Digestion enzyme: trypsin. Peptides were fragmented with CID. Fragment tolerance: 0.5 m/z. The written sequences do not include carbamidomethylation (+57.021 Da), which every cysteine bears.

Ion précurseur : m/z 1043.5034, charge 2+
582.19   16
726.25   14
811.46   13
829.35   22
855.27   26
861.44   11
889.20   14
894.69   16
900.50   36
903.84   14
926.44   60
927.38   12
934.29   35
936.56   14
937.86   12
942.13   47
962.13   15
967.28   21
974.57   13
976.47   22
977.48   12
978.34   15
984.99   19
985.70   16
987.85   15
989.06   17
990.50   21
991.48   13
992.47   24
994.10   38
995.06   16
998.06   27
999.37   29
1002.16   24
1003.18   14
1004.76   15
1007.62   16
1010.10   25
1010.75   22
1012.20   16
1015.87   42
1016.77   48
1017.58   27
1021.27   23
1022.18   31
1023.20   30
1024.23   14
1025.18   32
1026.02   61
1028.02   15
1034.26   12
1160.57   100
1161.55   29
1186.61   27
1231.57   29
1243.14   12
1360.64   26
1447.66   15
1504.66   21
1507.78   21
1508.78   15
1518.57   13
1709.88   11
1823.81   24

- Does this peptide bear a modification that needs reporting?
  Negative.

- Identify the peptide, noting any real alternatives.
  - KLTDEEIAFIAESAANYSN, 99%

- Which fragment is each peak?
  b10 1160.57
y9 926.44
b8 900.50
b11 1231.57
b10 iso1 1161.55
y11 1186.61
y8 855.27
b12 1360.64
b7 829.35
b13 1447.66
y7 726.25
b7-H2O 811.46
y9 iso1 927.38

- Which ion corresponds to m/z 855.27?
  At m/z 855.27 the ion is y8, which denotes the last 8 residues (ESAANYSN), charge 1+.

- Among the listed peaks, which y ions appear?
  y7, y8, y9 and y11.

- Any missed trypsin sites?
  n = 1; after K1.

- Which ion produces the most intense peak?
  The peak at m/z 1160.57 is the ion b10, which here means the first 10 residues (KLTDEEIAFI), charge 1+.